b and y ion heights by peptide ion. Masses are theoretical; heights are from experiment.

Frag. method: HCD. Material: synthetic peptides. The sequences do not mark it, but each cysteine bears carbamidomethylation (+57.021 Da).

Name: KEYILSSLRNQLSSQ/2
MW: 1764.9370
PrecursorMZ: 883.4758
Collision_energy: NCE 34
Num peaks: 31
147.076 433 y(1)
234.108 286 y(2)
258.145 378 b(2)
321.140 59 y(3)
421.208 397 b(3)
434.225 25 y(4)
534.292 354 b(4)
562.283 15 y(5)
602.838 30 b(10)^2+
647.376 139 b(5)
666.867 139 b(11)^2+
676.326 14 y(6)
723.409 79 b(12)^2+
734.408 34 b(6)
766.925 79 b(13)^2+
810.441 43 b(14)^2+
819.428 25 y(14)^2+
821.440 29 b(7)
832.427 175 y(7)
934.524 16 b(8)
945.511 158 y(8)
1032.543 343 y(9)
1090.625 38 b(9)
1119.575 971 y(10)
1204.668 39 b(10)
1232.659 999 y(11)
1332.727 41 b(11)
1345.743 280 y(12)
1445.811 21 b(12)
1508.807 149 y(13)
1637.849 20 y(14)

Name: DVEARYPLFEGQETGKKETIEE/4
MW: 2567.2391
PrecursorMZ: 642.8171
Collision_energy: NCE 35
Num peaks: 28
148.060 999 y(1)
215.103 451 b(2)
286.145 67 b(5)^2+
344.145 65 b(3)
367.677 54 b(6)^2+
390.187 37 y(3)
416.203 82 b(7)^2+
450.225 22 y(12)^3+
517.772 55 y(9)^2+
542.262 31 y(14)^3+
546.280 37 b(9)^2+
571.283 162 b(5)
582.293 64 y(10)^2+
612.307 46 y(16)^3+
646.322 47 y(11)^2+
674.833 234 y(12)^2+
693.344 23 b(18)^3+
734.347 302 b(6)
739.354 127 y(13)^2+
742.374 121 y(19)^3+
785.389 292 y(20)^3+
812.889 189 y(14)^2+
818.411 32 y(21)^3+
876.467 34 y(7)
933.489 53 y(8)
944.484 128 b(8)
1034.536 62 y(9)
1163.579 40 y(10)

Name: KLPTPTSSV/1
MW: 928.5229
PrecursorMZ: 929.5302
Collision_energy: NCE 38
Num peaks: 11
118.086 11 y(1)
205.118 131 y(2)
242.186 73 b(2)
292.150 131 y(3)
339.239 18 b(3)
393.198 72 y(4)
440.287 42 b(4)
490.251 999 y(5)
591.298 119 y(6)
688.351 133 y(7)
801.435 45 y(8)